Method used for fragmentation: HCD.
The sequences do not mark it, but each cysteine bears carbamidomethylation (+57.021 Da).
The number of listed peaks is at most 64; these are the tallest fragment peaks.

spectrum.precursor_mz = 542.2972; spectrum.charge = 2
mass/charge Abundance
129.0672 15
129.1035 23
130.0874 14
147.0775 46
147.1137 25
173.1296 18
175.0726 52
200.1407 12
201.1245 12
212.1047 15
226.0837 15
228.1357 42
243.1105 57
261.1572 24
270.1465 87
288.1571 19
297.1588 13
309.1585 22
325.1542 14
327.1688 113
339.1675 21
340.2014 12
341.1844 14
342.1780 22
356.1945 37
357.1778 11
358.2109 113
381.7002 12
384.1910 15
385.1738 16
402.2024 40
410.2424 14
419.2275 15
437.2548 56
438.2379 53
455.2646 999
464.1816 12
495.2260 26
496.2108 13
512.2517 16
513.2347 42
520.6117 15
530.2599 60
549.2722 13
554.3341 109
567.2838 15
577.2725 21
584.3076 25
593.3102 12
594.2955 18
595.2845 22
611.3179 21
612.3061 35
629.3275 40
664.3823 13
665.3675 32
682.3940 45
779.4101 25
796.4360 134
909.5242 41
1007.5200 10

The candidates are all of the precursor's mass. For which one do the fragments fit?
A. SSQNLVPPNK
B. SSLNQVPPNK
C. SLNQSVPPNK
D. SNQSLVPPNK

B
b and y ions with a match: 9 for A, 13 for B, 8 for C and 7 for D.

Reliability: near certain
Ions assigned:
* 455.2646 = y4
* 796.4360 = y7
* 358.2109 = y3
* 554.3341 = y5
* 270.1465 = b3-H2O
* 530.2599 = b5
* 243.1105 = internal NQ
* 437.2548 = y4-H2O
* 438.2379 = y4-NH3
* 175.0726 = b2
* 147.0775 = a2
* 682.3940 = y6
* 513.2347 = b5-NH3
* 228.1357 = internal LN
* 909.5242 = y8
* 629.3275 = b6
* 402.2024 = b4
* 356.1945 = internal LNQ
* 612.3061 = b6-NH3
* 665.3675 = y6-NH3
* 147.1137 = y1
* 779.4101 = y7-NH3
* 261.1572 = y2
* 129.1035 = y1-H2O
* 309.1585 = internal PPN
* 342.1780 = internal NQV
* 611.3179 = b6-H2O
* 288.1571 = b3
* 173.1296 = internal SL-CO
* 512.2517 = b5-H2O
* 385.1738 = b4-NH3
* 212.1047 = internal PN
* 384.1910 = b4-H2O
* 341.1844 = y3-NH3
* 130.0874 = y1-NH3
* 200.1407 = internal LN-CO
* 340.2014 = y3-H2O
* 201.1245 = internal SL